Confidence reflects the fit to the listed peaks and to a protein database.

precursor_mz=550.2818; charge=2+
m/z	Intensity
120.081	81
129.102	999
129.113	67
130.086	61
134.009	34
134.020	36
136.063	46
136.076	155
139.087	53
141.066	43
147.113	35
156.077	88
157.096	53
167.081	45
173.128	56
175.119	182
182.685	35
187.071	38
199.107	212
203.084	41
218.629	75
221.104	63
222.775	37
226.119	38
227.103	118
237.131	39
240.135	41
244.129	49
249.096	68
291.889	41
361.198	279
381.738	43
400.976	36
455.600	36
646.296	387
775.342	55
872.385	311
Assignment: KVPEPENMR
Chance of being right: 99%
Monoisotopic mass: 1098.5492 Da
Error: -0.1 ppm
Bonds covered: 4 of 8
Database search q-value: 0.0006
Precursor neutral mass: 1098.549 Da
Ion assignments: 129.113 is imm. R; 175.119 is y1; 218.629 is b4-H2O^2+; 646.296 is y5; 775.342 is y6; 872.385 is y7

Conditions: Peptides were produced with trypsin as the protease. Tandem mass spectra were obtained on Q Exactive HF.